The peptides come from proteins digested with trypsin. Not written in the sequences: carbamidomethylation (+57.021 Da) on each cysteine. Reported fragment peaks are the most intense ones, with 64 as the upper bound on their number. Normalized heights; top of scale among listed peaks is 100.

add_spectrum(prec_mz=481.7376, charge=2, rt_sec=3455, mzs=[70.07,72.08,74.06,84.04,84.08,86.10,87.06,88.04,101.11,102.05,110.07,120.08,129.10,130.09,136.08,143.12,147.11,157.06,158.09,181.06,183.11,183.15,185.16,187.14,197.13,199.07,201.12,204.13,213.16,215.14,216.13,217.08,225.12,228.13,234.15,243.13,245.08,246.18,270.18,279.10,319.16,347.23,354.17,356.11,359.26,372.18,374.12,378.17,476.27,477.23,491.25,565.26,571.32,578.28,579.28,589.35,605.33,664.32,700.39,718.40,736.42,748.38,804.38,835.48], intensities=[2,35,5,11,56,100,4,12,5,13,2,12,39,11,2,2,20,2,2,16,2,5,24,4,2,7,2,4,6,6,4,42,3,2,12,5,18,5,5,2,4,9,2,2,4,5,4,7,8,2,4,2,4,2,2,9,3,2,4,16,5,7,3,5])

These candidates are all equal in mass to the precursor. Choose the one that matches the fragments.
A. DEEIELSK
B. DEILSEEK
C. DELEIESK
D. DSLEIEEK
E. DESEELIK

Best fit: A
In terms of matched b and y ions, the counts are 8 for A, 3 for B, 5 for C, 1 for D and 3 for E.

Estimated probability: 0.99
Fragment matches: 86.10 imm. L/I | 84.08 imm. K-NH3 | 217.08 a2 | 129.10 y1-H2O | 147.11 y1 | 245.08 b2 | 718.40 y6 | 102.05 imm. E | 234.15 y2 | 88.04 a1 | 84.04 imm. E-H2O | 130.09 y1-NH3 | 589.35 y5 | 347.23 y3 | 476.27 y4 | 215.14 internal-EI-CO | 243.13 internal-EI | 372.18 internal-EEI | 101.11 imm. K | 700.39 y6-H2O | 374.12 b3 | 216.13 y2-H2O | 225.12 internal-EI-H2O | 354.17 internal-EEI-H2O | 183.11 internal-LS-H2O | 201.12 internal-LS | 356.11 b3-H2O